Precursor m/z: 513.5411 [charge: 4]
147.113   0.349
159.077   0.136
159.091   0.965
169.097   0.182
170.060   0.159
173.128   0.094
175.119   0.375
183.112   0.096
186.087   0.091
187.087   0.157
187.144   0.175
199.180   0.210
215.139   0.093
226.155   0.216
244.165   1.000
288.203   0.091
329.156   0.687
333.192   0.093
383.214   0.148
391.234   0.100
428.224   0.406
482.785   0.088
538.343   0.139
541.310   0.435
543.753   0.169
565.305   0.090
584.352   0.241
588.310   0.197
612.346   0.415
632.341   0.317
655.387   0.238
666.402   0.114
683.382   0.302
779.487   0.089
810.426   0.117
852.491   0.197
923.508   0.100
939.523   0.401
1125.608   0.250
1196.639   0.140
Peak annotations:
* 147.11 = y1
* 244.17 = y2
* 329.16 = b3
* 428.22 = b4
* 541.31 = b5
* 612.35 = b6
* 683.38 = b7
* 226.16 = y2-H2O
* 333.19 = b7-H2O(2+)
* 584.35 = a6
* 655.39 = a7
* 159.09 = immonium W
Plausible peptides:
- RGDVLAAWSGIRPLVTDPK (confidence 0.90)
Modified residues: none
Calculated mass: 2050.1324 Da
Protein match: Glycerol-3-phosphate dehydrogenase, mitochondrial (GPD2, P43304)
Residues: 391-409
Measured neutral mass: 2050.135 Da

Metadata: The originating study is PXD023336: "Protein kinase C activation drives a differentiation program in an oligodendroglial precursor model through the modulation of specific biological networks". The sample was obtained from Homo sapiens. Sample conditions: strain: MO3.13 oligodendroglial cell line; material: cells; treatment: untreated control; medium: DMEM high glucose with 10% FBS. Proteins were cut into peptides with trypsin. Acquisition: HCD on Q Exactive.